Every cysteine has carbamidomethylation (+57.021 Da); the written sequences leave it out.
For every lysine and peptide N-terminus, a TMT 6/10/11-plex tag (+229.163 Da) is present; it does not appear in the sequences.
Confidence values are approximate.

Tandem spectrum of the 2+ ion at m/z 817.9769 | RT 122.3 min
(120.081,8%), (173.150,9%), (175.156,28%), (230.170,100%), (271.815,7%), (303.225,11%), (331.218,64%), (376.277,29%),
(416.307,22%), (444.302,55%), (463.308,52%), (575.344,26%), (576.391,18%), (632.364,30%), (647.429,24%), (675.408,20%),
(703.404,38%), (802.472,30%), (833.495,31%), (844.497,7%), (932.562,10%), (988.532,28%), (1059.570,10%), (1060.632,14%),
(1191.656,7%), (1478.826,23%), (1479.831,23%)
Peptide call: TIMGAVGEAISK [firm, 99%]
Modifications: only the fixed ones; Elemental formula: C66[13C]8H129N15[15N]2O21S; Monoisotopic mass: 1633.9479 Da; Precursor mass error: -5.3 ppm; Intensity explained: 85%; Backbone bonds with an ion: 10 of 11; Order taken from the database: G7-E8
Labelled peaks: 230.170 = whole tag, 303.225 = a1, 331.218 = b1, 376.277 = y1, 416.307 = a2, 444.302 = b2, 463.308 = y2, 575.344 = b3, 576.391 = y3, 632.364 = b4, 647.429 = y4, 675.408 = a5, 703.404 = b5, 802.472 = b6, 833.495 = y6, 932.562 = y7, 988.532 = b8, 1059.570 = b9, 1060.632 = y9, 1191.656 = y10

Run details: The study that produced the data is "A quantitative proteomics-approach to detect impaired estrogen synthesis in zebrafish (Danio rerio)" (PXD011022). Taxon: Danio rerio. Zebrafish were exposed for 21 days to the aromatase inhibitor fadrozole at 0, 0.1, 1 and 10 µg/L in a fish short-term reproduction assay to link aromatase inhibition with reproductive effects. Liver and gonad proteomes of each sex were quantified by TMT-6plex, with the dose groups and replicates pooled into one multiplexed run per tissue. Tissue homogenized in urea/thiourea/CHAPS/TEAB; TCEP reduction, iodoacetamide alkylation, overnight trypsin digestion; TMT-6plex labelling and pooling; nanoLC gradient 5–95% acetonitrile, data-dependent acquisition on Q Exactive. The sample: material: liver; time: 21 days exposure. Protease used: trypsin. Measurements were performed with Q Exactive as the instrument.